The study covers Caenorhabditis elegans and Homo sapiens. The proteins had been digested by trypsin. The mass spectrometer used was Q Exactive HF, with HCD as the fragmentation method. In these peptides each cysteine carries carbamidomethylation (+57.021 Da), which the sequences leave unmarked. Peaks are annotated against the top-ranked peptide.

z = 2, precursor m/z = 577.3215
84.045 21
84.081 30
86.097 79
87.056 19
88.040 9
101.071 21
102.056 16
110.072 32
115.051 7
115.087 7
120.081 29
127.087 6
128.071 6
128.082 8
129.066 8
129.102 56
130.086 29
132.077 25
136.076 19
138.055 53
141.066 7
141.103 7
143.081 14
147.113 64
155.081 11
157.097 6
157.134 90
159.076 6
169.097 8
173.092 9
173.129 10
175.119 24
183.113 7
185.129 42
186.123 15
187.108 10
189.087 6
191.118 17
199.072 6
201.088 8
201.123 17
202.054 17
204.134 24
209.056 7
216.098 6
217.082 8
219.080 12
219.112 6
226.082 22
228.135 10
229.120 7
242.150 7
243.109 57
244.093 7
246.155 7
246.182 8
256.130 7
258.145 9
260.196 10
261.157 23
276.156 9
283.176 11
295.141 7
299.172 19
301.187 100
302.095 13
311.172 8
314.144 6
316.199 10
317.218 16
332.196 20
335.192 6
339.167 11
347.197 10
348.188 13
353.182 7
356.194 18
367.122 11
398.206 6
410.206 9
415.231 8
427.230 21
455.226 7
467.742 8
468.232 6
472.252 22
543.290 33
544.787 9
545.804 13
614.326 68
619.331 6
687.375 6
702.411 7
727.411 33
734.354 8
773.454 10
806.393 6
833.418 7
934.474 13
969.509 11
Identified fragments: 301.187 y3, 157.134 a2, 86.097 imm L/I, 614.326 y7, 147.113 y1, 243.109 int AGN, 129.102 y1-H2O, 185.129 b2, 727.411 y8, 543.290 y6, 84.081 imm K-NH3, 130.086 y1-NH3, 204.134 y2, 472.252 y5, 84.045 imm Q-NH3, 427.230 b4, 101.071 imm Q, 87.056 imm N, 299.172 b3, 356.194 int INQ, 186.123 y2-H2O, 283.176 y3-H2O, 969.509 y10, 187.108 y2-NH3, 410.206 b4-NH3, 415.231 y4, 455.226 y5-NH3, 398.206 y4-NH3, 314.144 int AAGN
Best hit: AINQLAAGNPGK
P(correct): 99%
Theoretical neutral mass: 1152.6251 Da
Mass error: +2.9 ppm
Bonds covered: 10 of 11
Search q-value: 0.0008
Source protein: Peptidase_M13_N domain-containing protein (nep-17, O45569)
Organism: Caenorhabditis elegans
Residues whose order the peaks leave open: A1-I2